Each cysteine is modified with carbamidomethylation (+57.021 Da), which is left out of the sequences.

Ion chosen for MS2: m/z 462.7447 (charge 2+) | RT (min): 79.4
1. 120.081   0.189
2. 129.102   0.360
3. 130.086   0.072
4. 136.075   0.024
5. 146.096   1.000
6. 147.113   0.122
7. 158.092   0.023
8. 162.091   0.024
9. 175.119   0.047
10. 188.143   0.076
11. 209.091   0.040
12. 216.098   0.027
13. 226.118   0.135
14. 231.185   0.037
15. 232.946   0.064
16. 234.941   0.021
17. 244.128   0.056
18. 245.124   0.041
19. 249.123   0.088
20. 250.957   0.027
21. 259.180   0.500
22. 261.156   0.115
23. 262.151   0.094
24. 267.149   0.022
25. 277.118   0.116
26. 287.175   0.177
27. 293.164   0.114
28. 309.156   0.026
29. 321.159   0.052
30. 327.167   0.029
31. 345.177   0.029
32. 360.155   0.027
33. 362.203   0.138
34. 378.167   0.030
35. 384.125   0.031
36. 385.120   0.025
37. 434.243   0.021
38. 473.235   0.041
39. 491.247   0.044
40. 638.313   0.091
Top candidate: (+26)-IFFETNK [strong]
Calculated mass: 923.4753 Da
Matched intensity: 48%
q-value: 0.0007
Taxon: Treponema denticola
Peak annotations:
- 259.18: a2
- 129.10: y1-H2O
- 120.08: imm. F
- 287.18: b2
- 362.20: y3
- 147.11: y1
- 261.16: y2
- 638.31: y5
- 130.09: y1-NH3
- 244.13: y2-NH3
- 491.25: y4
- 473.24: y4-H2O
- 378.17: internal FET
- 345.18: y3-NH3
- 360.16: internal FET-H2O
- 434.24: b3

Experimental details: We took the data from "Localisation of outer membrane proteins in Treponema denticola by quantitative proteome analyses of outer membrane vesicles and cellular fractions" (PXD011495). The sample originates from Treponema denticola ATCC 35405. SDS-PAGE for 6 min, in-gel trypsin digestion, Orbitrap (Q Exactive) LC-MS/MS, label-free quantification with MaxQuant. Conditions of this sample: strain: ATCC 35405. Digestion of the proteins employed trypsin. Tandem mass spectra were obtained on Q Exactive.